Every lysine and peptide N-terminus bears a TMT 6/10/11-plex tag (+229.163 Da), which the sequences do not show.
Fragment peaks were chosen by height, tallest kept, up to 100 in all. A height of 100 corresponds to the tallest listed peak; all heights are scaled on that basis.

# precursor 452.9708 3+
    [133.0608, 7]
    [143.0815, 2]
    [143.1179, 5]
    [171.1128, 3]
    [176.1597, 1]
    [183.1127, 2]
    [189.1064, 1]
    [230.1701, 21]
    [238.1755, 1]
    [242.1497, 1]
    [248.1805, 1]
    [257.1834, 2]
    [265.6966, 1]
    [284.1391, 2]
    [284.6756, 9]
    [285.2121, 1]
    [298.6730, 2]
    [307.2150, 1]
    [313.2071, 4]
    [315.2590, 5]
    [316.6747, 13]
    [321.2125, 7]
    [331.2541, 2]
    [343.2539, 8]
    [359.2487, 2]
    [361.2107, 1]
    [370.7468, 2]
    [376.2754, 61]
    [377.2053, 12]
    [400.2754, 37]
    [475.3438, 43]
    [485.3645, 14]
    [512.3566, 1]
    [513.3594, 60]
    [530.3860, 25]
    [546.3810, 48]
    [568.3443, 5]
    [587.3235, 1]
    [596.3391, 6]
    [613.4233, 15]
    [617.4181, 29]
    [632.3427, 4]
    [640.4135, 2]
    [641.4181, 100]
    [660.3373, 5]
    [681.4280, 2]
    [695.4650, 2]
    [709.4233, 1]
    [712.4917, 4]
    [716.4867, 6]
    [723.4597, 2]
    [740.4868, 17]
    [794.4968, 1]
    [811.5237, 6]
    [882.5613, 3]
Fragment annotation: 143.0815 [internal AA], 143.1179 [internal GL-CO], 171.1128 [internal GL], 230.1701 [whole tag], 238.1755 [y2++], 242.1497 [internal LQ], 315.2590 [a1], 343.2539 [b1], 359.2487 [y1-NH3], 376.2754 [y1], 400.2754 [b2], 475.3438 [y2], 485.3645 [a3], 513.3594 [b3], 546.3810 [y3], 613.4233 [a4], 617.4181 [y4], 641.4181 [b4], 712.4917 [a5], 716.4867 [y5], 723.4597 [b5-NH3], 740.4868 [b5], 794.4968 [b6-NH3], 811.5237 [b6], 882.5613 [b7]
Match: IGLQVAAVK [0.99]
Modified residues: only the fixed ones | Formula: C57[13C]8H115N13[15N]2O15 | Cleavages seen: 8 of 8 | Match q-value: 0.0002 | From protein: Heat shock protein 60A (Hsp60A, O02649) | Residues: 289-297 | Species: Drosophila melanogaster | Measured neutral mass: 1355.891 Da | Residues the ladder does not order: none

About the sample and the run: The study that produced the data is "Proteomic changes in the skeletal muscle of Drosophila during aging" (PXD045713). Source organism: Drosophila melanogaster. Sample conditions: run type: fraction series; strain: w1118; material: thorax (skeletal muscle), male; mixed conditions: age 1 week and 8 weeks; fraction: 12. The enzyme used for digestion was trypsin. Setup: Orbitrap Fusion, HCD.